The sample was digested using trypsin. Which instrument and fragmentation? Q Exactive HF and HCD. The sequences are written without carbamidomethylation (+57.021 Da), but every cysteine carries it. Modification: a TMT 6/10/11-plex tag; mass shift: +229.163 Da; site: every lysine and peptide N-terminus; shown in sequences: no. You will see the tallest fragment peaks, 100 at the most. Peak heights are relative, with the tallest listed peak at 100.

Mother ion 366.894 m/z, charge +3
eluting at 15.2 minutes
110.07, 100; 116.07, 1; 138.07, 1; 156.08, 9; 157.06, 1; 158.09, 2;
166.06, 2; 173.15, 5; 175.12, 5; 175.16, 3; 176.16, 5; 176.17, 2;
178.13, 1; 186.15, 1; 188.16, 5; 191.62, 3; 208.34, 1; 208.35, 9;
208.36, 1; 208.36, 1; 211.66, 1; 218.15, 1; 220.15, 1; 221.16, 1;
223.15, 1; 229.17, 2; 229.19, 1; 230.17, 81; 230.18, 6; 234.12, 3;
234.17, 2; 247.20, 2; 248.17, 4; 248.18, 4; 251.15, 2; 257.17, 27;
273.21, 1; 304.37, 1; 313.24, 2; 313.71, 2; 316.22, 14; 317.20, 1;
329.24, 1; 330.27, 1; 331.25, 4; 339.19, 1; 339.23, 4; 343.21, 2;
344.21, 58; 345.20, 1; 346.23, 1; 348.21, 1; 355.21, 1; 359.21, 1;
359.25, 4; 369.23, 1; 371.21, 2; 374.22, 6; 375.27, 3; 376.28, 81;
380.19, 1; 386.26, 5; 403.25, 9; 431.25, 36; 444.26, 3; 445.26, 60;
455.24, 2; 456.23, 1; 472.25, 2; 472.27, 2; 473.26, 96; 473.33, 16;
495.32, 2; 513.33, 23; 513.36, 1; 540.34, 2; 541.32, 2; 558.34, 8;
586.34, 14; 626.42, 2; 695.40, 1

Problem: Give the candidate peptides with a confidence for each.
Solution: {"GGQPGPK": "strong, 85%"}

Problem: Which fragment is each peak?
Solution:
230.17 intact tag
316.22 a2+
344.21 b2+
359.25 y1-NH3+
376.28 y1+
380.19 internal-QPGP
455.24 b3-NH3+
472.27 b3+
473.33 y2+

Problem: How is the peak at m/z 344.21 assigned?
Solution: It is b2+ at m/z 344.21: the first 2 residues (GG), charge 1+.

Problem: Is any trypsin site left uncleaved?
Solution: No.

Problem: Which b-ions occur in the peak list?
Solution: b2 and b3.